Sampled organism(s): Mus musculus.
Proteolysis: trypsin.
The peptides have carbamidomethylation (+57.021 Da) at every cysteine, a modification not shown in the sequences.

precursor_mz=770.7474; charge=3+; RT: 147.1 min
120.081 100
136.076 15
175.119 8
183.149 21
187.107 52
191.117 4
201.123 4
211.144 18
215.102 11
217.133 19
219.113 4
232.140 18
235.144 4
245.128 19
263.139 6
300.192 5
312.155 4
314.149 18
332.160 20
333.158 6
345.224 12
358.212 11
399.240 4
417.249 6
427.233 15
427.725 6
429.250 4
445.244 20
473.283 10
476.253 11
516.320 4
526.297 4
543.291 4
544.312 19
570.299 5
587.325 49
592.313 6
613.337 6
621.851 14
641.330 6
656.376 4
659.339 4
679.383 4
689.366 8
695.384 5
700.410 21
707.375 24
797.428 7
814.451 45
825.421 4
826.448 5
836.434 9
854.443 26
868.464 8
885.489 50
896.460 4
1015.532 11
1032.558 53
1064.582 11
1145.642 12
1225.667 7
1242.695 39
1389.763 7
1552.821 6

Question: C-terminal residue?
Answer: Arginine, R.

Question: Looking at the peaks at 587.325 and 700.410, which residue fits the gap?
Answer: A gap of 113.085 fits leucine or isoleucine (L/I), residue mass 113.084.

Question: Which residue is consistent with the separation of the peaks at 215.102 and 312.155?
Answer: The two peaks differ by 97.053; this matches proline (P), residue mass 97.053.

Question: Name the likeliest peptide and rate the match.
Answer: DVPFSIVYFPLFANLNQLGR
Est. probability: 0.99

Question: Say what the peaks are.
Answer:
F immonium 120.081
Y immonium 136.076
y1 175.119
int PL-CO 183.149
a2 187.107
int FA-CO 191.117
int SI 201.123
int PL 211.144
b2 215.102
int PF-CO 217.133
int FA 219.113
y2 232.140
int VY-CO 235.144
int PF 245.128
int VY 263.139
int SIV 300.192
b3 312.155
int PFS-H2O 314.149
int PFS 332.160
int FAN 333.158
y3 345.224
int FPL 358.212
int PLFA 429.250
int PFSI 445.244
y4 473.283
int PLFAN 543.291
int PFSIV 544.312
y5-NH3 570.299
y5 587.325
y11-NH3 2+ 613.337
y11 2+ 621.851
b6-H2O 641.330
int PLFANL 656.376
b6 659.339
y12 2+ 695.384
y6 700.410
int PFSIVY 707.375
y7-NH3 797.428
y7 814.451
y14 2+ 826.448
y8-NH3 868.464
y8 885.489
y9-NH3 1015.532
y9 1032.558
y10 1145.642
y11-NH3 1225.667
y11 1242.695
y12 1389.763
y13 1552.821

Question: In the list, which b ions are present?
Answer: b2, b3 and b6.

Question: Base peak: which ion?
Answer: You are looking at F immonium at m/z 120.081, which corresponds to the immonium ion of phenylalanine.